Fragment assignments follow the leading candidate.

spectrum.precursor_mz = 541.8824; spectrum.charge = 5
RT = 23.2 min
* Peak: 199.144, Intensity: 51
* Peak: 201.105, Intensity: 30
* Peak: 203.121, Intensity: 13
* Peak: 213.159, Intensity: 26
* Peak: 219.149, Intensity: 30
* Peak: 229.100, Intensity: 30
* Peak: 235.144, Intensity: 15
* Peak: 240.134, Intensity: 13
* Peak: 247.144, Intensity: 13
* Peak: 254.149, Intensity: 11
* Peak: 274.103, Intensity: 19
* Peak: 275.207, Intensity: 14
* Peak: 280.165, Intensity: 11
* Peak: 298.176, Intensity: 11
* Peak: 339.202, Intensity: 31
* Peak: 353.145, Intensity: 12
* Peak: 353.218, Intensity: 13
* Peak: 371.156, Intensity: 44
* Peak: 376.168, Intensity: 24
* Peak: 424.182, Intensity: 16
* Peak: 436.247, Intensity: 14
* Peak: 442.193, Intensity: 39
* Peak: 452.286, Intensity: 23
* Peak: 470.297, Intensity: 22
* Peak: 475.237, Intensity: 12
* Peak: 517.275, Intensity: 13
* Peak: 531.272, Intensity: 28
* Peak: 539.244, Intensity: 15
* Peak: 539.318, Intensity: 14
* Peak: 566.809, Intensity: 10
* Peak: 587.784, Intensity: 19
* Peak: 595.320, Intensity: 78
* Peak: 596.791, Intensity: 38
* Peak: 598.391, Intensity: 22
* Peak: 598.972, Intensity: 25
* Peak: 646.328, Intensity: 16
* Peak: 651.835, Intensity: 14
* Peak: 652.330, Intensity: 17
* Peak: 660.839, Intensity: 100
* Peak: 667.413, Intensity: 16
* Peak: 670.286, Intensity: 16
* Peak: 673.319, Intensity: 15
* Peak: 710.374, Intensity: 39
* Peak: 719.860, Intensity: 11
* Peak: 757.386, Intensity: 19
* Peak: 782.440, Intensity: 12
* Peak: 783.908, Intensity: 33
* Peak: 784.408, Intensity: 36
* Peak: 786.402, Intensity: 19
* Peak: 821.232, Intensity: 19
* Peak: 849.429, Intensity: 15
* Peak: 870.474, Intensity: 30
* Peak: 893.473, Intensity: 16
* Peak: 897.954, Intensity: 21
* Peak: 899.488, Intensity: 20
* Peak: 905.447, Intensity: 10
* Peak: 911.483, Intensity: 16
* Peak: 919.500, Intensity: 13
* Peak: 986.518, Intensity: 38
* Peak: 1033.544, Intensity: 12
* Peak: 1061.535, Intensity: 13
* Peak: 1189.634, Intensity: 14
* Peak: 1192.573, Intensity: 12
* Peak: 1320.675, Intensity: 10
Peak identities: no assignments
Call: unidentified
Measured neutral mass: 2704.376 Da

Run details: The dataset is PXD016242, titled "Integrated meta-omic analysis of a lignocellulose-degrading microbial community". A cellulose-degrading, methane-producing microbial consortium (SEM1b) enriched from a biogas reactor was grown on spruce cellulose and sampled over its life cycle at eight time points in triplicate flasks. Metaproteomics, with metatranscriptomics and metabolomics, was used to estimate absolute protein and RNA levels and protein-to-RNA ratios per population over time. The sample: organism: SEM1b microbial consortium (Ruminiclostridium thermocellum, Coprothermobacter proteolyticus, Methanothermobacter thermautotrophicus and others); material: cells from culture; medium: spruce cellulose medium; time: 13 h. The protein sample was treated with trypsin for digestion. MS/MS on Q Exactive, fragmentation by HCD.